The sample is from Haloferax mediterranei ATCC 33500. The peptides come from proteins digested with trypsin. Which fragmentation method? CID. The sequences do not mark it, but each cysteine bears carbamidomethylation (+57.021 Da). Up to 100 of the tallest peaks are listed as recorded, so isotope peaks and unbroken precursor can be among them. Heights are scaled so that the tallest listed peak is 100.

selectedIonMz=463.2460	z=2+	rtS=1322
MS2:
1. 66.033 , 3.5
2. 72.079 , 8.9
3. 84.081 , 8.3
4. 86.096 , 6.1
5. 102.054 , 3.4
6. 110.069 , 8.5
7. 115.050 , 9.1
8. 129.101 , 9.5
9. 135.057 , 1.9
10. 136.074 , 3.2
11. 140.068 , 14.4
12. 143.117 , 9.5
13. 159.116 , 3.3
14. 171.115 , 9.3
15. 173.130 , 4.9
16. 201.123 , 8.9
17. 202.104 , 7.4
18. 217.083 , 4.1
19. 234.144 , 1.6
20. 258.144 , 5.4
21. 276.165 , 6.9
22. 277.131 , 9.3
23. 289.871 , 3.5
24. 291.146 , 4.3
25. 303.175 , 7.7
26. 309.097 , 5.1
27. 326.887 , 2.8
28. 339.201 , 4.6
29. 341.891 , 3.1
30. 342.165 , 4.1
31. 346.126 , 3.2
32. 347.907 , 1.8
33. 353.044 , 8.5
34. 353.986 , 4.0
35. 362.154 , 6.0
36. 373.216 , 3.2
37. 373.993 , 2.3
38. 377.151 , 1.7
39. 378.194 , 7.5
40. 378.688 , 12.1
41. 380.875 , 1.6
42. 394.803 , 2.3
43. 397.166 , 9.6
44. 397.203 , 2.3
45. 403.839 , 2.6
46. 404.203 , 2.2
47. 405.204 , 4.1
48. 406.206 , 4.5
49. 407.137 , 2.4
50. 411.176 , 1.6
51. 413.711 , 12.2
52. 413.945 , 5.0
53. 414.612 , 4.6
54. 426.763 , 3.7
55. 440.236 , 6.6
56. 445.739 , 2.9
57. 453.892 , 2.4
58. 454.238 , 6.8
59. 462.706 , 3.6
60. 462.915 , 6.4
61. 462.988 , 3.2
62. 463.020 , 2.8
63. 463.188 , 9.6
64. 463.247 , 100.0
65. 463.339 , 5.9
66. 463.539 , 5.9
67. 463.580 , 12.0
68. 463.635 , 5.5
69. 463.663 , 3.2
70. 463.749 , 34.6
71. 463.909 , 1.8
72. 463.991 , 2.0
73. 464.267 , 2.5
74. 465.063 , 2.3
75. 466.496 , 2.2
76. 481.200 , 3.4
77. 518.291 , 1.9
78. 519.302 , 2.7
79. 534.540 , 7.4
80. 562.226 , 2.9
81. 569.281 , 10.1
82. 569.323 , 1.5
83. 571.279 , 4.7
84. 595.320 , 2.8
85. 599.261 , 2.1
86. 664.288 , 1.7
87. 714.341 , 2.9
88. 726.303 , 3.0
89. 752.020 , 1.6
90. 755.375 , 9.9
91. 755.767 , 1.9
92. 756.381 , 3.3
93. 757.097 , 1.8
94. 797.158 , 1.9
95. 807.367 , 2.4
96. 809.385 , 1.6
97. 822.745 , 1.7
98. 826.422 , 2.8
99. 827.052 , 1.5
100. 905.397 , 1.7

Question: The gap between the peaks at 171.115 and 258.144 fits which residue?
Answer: The step is 87.029; serine (S) has residue mass 87.032 and matches it.

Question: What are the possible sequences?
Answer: VASVEHGAR, very strong, 98%

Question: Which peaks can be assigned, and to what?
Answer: precursor^2 463.247 | y(8)^2 413.711 | y(5) 569.281 | y(7) 755.375 | a(2) 143.117 | b(2) 171.115 | imm V 72.079 | imm H 110.069 | y(3) 303.175 | y(7)^2 378.194 | precursor-18^2 454.238 | y(4) 440.236 | b(3) 258.144 | b(4)-18 339.201 | y(8)-17^2 405.204 | imm E 102.054 | y(7)+i 756.381 | y(8) 826.422 | y(8)-17 809.385